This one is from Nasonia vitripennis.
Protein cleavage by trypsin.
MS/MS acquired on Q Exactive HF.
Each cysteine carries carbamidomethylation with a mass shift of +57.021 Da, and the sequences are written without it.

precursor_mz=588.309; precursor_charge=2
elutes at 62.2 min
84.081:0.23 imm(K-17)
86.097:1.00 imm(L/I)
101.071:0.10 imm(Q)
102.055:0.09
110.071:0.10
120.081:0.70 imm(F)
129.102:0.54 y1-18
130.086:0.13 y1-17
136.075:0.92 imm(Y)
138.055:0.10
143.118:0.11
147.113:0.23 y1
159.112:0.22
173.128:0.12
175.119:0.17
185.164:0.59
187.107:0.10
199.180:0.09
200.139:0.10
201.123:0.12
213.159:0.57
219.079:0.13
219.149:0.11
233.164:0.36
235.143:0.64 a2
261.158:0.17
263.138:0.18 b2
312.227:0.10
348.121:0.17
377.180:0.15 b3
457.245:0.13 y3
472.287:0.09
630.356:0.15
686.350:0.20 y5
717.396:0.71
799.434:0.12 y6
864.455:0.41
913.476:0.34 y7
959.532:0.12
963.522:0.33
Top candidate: VYNLTQFYK, 0.99
Mods: none
Explained intensity: 51%
Bonds covered: 5 of 8
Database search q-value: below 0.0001
Protein match: DNA replication licensing factor MCM2 (A0A7M7LQN2)
Position in protein: 843-851
Observed mass: 1174.603 Da
Likely co-fragmented peptide: VIVFSGTPSLR/2 at m/z 588.34, with y1 at 175.119, b2 at 213.159, b3 at 312.227, y4 at 472.287, y6 at 630.356, y8 at 864.455, y9 at 963.522